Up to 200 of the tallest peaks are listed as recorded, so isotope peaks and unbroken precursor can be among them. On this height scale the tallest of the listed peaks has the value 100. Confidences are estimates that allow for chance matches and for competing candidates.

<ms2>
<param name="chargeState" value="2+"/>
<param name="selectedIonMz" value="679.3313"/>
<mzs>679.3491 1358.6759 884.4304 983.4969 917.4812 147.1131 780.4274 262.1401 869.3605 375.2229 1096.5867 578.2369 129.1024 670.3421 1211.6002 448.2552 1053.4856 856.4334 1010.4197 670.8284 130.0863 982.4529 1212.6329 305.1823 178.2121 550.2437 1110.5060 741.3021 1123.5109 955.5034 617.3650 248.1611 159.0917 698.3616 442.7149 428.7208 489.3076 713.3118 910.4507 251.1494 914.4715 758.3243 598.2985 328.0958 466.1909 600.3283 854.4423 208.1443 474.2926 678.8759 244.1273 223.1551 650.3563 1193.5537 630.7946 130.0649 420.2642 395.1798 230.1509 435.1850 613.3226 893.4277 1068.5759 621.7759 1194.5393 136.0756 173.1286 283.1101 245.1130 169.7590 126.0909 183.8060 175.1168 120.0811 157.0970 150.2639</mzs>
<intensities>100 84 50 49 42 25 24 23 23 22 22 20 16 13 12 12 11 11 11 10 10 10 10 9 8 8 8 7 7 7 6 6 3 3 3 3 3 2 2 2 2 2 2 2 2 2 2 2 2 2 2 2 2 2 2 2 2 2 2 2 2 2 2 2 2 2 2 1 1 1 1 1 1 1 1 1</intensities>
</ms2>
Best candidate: C[Pyro-carbamidomethyl]PSIHYQLAGTK
Match confidence: likely
Explained peaks:
m/z 147.1131: y1
m/z 248.1611: y2
m/z 305.1823: y3
m/z 489.3076: y5
m/z 617.3650: y6
m/z 780.4274: y7
m/z 917.4812: y8
m/z 328.0958: b3
m/z 578.2369: b5
m/z 741.3021: b6
m/z 869.3605: b7
m/z 435.1850: b7²⁺
m/z 982.4529: b8
m/z 1053.4856: b9
m/z 1110.5060: b10
m/z 129.1024: y1-H2O
m/z 130.0863: y1-NH3
m/z 230.1509: y2-H2O
m/z 600.3283: y6-NH3
m/z 1193.5537: b11-H2O
m/z 1194.5393: b11-NH3
m/z 550.2437: a5
m/z 713.3118: a6
m/z 670.8284: parent-NH3²⁺
m/z 598.2985: PSIHY internal
m/z 136.0756: immonium Y

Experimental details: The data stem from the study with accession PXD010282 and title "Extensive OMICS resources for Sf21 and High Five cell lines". Species in the dataset: Spodoptera frugiperda and Trichoplusia ni. The sample: strain: High Five; material: cells; extract: tryptic peptides, high pH reversed-phase prefractionated; method: MaxQuant Andromeda peak list, HCD FTMS. Proteolytic enzyme: trypsin. The software merged each recognised isotope cluster into one peak at charge 1.